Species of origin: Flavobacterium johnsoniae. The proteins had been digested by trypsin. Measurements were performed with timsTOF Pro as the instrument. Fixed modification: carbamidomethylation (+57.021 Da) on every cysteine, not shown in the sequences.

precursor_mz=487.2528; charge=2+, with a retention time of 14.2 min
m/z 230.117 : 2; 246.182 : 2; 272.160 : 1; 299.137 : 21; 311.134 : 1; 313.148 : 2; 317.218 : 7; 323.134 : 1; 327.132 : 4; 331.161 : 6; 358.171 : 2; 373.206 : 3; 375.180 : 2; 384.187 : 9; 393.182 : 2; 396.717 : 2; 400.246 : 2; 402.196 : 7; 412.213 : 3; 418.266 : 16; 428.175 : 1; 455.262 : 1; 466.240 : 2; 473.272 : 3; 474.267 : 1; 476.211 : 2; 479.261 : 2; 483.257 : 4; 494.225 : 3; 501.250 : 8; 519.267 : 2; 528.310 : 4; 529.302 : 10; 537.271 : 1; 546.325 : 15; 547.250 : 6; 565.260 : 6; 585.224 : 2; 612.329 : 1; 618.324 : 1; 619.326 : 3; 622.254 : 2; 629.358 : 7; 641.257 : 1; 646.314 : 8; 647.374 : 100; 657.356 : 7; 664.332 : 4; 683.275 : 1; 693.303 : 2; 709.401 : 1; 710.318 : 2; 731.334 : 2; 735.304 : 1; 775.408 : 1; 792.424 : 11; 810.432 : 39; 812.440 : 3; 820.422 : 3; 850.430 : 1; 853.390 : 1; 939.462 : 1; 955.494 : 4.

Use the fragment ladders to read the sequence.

Precursor: m/z 487.2528; charge: 2+; neutral mass: 972.491 Da.

Beginning at water plus a proton (19.018), read the y ions from the C-terminus:
y2 246.182: +227.164 = possibly K + V
y3 317.218: +71.036 = A
y4 418.266: +101.048 = T
y5 546.325: +128.059 = Q
y6 647.374: +101.049 = T
y7 810.432: +163.058 = Y
Last y -> MH+ (whole peptide): 163.07 = Y

b series, read from the N-terminus, beginning at a proton (1.007):
b2 327.132: +326.125 = a mass that would fit Y + Y
b3 428.175: +101.043 = T

Reading, N- to C-terminus: YYTQTA(227.164 Da) (unresolved stretches are given as masses).

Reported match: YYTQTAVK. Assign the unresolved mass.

VK accounts for the 227.164 gap (calc. 227.163).
The whole peptide comes to 972.492 Da, against 972.491 measured.

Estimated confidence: confident
Labelled peaks:
y2 246.182
int. TAV 272.160
a2 299.137
int. TQT-H2O 313.148
y3 317.218
b2 327.132
int. TQT 331.161
y7-H2O 2+ 396.717
int. TQTA 402.196
y4 418.266
b3 428.175
int. YTQT 494.225
y5-H2O 528.310
y5-NH3 529.302
y5 546.325
y6-H2O 629.358
y6 647.374
b6-H2O 710.318
y7-H2O 792.424
y7 810.432